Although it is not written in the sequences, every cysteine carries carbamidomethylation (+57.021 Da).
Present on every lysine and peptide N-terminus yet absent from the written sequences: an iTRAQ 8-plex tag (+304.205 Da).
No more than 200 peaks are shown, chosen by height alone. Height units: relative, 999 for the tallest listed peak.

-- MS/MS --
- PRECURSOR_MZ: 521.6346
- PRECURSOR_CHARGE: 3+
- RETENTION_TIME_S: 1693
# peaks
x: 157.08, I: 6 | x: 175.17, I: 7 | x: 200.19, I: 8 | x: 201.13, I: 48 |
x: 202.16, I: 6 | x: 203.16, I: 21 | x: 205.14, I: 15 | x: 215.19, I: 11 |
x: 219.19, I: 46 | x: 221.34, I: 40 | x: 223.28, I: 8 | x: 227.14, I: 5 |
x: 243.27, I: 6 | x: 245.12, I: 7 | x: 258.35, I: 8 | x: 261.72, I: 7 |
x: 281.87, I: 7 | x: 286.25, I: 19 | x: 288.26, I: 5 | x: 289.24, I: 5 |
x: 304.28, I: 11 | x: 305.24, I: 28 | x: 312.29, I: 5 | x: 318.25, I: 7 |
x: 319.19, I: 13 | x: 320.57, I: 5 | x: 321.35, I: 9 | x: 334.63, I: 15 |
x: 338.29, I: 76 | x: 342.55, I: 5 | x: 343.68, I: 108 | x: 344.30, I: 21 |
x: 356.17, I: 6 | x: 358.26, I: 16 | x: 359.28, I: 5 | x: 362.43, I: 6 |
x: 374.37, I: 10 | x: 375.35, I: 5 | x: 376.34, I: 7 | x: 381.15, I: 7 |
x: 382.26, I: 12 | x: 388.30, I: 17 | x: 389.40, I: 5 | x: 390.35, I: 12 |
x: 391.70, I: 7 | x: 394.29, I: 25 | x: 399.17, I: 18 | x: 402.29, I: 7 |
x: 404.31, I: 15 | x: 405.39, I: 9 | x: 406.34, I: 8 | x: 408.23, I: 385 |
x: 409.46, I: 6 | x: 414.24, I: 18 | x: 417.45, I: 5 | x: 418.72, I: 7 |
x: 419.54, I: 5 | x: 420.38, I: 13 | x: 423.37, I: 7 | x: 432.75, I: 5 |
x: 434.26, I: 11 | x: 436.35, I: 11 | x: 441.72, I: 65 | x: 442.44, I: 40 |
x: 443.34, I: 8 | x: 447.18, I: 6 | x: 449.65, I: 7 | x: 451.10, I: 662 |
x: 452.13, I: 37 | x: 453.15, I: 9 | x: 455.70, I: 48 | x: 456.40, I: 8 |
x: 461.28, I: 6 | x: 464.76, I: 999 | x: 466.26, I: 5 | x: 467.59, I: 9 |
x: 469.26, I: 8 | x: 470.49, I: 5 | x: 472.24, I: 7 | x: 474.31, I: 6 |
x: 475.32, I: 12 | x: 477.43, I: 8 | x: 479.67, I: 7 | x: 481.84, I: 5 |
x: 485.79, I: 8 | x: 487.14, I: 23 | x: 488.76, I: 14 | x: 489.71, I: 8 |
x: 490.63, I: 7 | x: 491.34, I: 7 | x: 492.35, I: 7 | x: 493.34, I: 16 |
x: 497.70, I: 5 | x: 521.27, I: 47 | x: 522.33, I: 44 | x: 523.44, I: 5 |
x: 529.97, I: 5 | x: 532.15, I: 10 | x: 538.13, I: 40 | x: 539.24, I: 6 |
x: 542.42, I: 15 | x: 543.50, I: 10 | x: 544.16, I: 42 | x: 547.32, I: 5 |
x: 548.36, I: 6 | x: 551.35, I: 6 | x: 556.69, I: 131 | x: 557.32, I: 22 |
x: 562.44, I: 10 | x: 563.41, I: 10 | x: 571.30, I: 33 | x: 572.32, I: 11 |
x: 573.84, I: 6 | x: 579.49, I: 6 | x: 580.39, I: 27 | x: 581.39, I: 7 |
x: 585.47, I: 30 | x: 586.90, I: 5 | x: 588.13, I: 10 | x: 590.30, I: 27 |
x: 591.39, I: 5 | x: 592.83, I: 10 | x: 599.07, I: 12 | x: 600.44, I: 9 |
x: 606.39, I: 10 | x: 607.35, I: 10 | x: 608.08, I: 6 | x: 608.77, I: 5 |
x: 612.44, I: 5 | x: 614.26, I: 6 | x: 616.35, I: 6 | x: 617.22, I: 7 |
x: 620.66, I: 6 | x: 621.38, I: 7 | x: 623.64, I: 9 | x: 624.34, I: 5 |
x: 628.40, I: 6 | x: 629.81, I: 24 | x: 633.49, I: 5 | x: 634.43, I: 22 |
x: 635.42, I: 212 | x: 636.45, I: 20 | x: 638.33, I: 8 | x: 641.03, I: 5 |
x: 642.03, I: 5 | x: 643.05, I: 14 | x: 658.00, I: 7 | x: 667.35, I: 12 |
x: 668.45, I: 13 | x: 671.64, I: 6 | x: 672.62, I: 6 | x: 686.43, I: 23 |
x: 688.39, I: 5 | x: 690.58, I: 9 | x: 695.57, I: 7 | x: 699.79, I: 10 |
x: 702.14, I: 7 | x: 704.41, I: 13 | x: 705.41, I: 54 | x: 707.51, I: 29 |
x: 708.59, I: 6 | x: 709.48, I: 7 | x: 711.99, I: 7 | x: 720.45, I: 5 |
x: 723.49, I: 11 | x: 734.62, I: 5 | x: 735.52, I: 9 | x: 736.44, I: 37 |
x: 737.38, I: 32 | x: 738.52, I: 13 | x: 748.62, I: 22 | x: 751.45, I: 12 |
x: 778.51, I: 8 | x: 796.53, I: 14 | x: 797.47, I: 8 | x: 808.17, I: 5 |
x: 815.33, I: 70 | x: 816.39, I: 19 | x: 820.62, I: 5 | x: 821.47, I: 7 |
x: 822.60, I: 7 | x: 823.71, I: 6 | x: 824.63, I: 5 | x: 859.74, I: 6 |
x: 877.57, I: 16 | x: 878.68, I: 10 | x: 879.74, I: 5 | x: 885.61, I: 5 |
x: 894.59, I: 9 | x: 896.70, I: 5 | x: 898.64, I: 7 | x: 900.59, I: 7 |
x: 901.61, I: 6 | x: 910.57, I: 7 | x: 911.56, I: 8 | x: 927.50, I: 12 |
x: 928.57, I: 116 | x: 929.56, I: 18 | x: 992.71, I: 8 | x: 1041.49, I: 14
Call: HEDELLAK (secure)
PTMs: only the fixed ones
Molecular formula: C55[13C]14H115N17[15N]2O21
Monoisotopic mass: 1561.8925 Da
Error: -6.7 ppm
Explained intensity: 57%
Backbone bonds with an ion: 5 of 7
Residues the ladder does not order: H1-E2, L6-A7
Annotated peaks:
mz,ion
464.76,b5²⁺
451.10,y1
408.23,b4²⁺
635.42,y3
556.69,b7²⁺
928.57,b5
343.68,b3²⁺
815.33,b4
455.70,b5-H2O²⁺
452.13,y1 M+1
571.30,b2
686.43,b3
748.62,y4
636.45,y3 M+1
816.39,b4 M+1
929.56,b5 M+1
572.32,b2 M+1

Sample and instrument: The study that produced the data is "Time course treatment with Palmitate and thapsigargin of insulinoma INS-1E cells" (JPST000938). The sample under study is from Rattus rattus. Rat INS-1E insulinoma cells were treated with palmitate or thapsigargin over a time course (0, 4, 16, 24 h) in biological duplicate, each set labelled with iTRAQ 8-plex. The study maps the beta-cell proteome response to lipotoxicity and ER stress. Sample details: material: INS-1E insulinoma cells; strain: INS-1E. Protein cleavage by trypsin. Fragmentation was carried out by CID, with LTQ Orbitrap Velos as the instrument. Fragment tolerance: 0.5 m/z.